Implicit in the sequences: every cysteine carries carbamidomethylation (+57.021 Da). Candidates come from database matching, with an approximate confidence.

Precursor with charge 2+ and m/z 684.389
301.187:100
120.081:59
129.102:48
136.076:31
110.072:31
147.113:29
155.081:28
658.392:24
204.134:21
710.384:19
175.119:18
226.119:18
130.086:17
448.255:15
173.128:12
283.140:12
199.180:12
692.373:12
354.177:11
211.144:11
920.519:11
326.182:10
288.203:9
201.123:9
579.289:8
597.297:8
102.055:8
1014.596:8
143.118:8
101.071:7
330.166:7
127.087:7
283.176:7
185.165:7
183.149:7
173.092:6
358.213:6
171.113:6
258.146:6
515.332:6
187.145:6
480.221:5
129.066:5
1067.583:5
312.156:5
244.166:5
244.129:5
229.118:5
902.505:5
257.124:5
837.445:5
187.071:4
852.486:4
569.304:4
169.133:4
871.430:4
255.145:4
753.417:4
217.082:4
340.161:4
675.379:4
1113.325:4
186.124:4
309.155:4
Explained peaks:
* 147.113 = y(1)
* 204.134 = y(2)
* 301.187 = y(3)
* 448.255 = y(4)
* 658.392 = y(6)
* 1014.596 = y(10)
* 155.081 = b(2)
* 226.119 = b(3)
* 283.140 = b(4)
* 354.177 = b(5)
* 597.297 = b(8)
* 710.384 = b(9)
* 920.519 = b(11)
* 1067.583 = b(12)
* 129.102 = y(1)-H2O
* 130.086 = y(1)-NH3
* 186.124 = y(2)-H2O
* 283.176 = y(3)-H2O
* 480.221 = b(7)-H2O
* 579.289 = b(8)-H2O
* 692.373 = b(9)-H2O
* 902.505 = b(11)-H2O
* 127.087 = a(2)
* 255.145 = a(4)
* 326.182 = a(5)
* 569.304 = a(8)
* 675.379 = parent-H2O++
* 101.071 = internal GA-CO
* 129.066 = internal GA
* 183.149 = internal LP-CO
* 211.144 = internal LP
* 244.129 = internal GSV
* 257.124 = internal GAGA
* 358.213 = internal PLF
* 120.081 = imm(F)
Assignment: PGAGAGSVLPLFPGK
How sure: secure
Also possible: none close
Chemical formula: C64H102N16O17; Calculated monoisotopic mass: 1366.7609 Da; Intensity explained: 70%; Order not fixed by the main ion series: P1-G2, G6-V8, P10-L11

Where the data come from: Proteins were proteolysed with trypsin. What were the spectra measured on? Q Exactive HF-X.